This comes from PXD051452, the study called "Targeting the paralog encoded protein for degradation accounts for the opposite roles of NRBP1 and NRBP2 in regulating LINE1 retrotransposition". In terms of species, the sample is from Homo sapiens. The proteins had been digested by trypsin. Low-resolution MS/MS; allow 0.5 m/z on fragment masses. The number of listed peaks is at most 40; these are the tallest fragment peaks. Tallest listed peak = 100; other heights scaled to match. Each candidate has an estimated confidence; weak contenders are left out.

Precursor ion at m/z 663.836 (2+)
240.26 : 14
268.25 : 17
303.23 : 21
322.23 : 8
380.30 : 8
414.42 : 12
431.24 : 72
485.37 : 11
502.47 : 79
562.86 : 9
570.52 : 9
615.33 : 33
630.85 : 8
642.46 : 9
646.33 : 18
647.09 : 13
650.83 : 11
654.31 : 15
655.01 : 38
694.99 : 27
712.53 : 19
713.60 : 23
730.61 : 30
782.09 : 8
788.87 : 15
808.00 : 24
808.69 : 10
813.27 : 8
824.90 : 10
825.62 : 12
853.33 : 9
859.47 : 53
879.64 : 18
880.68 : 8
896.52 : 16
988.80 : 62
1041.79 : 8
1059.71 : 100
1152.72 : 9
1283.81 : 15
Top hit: [+26.0157]-QLAEEDLAQQR (prob. 0.75); or something else (prob. 0.25)
Measured neutral mass: 1325.657 Da
Annotated peaks: y9 = 1059.71; y4 = 502.47; y3 = 431.24; y8 = 988.80; y7 = 859.47; p-H2O^2 = 655.01; y5 = 615.33; y6 = 730.61; y2 = 303.23; b6 = 712.53; b8-NH3 = 879.64; b2 = 268.25; b8 = 896.52; a2 = 240.26; y3-NH3 = 414.42; b7 = 825.62; y4-NH3 = 485.37; b10 = 1152.72; b3-NH3 = 322.23; b8-NH3 iso1 = 880.68; y9-H2O = 1041.79